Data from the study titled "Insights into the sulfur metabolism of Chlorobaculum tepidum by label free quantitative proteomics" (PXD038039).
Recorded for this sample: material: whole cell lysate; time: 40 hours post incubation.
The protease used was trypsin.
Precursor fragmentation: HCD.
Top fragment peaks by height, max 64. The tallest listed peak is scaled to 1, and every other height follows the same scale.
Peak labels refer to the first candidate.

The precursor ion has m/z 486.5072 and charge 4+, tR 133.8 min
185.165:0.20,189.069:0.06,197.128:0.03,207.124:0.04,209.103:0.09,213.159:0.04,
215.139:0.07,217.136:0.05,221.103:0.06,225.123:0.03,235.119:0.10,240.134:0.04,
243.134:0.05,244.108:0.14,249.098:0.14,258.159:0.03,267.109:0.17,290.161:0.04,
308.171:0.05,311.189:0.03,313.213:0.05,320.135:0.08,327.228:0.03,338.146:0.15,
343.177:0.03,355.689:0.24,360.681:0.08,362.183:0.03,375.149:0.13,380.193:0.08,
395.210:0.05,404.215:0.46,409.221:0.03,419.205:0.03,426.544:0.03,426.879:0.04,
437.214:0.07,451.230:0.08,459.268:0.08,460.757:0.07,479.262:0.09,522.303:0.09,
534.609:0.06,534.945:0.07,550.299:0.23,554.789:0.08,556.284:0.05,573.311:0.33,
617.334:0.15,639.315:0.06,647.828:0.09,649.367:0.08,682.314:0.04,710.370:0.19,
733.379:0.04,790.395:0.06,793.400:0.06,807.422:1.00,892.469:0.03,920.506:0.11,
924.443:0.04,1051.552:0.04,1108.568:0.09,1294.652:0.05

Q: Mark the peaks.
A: 459.268 (y4); 573.311 (y5 +N); 710.370 (y6 +H); 355.689 (y6 2+); 807.422 (y7 +P); 404.215 (y7 2+); 920.506 (y8 +L); 460.757 (y8 2+); 1051.552 (y9 +M); 1108.568 (y10 +G); 554.789 (y10 2+); 1294.652 (y11 +W); 647.828 (y11 2+); 534.609 (y14 3+ +HAV); 213.159 (b2 +VI); 479.262 (b4 +EH); 240.134 (b4 2+); 550.299 (b5 +A); 649.367 (b6 +V); 892.469 (b8 +WG); 556.284 (y5-NH3); 790.395 (y7-NH3); 639.315 (y11-NH3 2+); 409.221 (b7-H2O 2+); 185.165 (a2); 522.303 (a5); 189.069 (internal GM); 207.124 (internal PH-CO); 209.103 (internal HA); 215.139 (internal IE-CO); 225.123 (internal IE-H2O); 235.119 (internal PH); 243.134 (internal IE); 244.108 (internal WG); 249.098 (internal EH-H2O); 267.109 (internal EH); 308.171 (internal HAV); 320.135 (internal EHA-H2O); 338.146 (internal EHA); 343.177 (internal VWG); 362.183 (internal IEH-H2O); 375.149 (internal WGM); 380.193 (internal IEH); 437.214 (internal EHAV); 451.230 (internal IEHA); 534.945 (y14 3+ M+1)

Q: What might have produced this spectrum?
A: {"VIEHAVWGMLPHNNLGR": "firm"}

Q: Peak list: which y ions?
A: y4, y5, y6, y7, y8, y9, y10, y11 and y14.

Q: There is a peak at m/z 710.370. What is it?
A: m/z 710.370 represents y6, namely the last 6 residues (HNNLGR), charge 1+.

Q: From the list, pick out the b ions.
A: b2, b4, b5, b6 and b8.

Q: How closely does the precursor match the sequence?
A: Compared with the calculated m/z (486.5072), the error amounts to +0.1 ppm.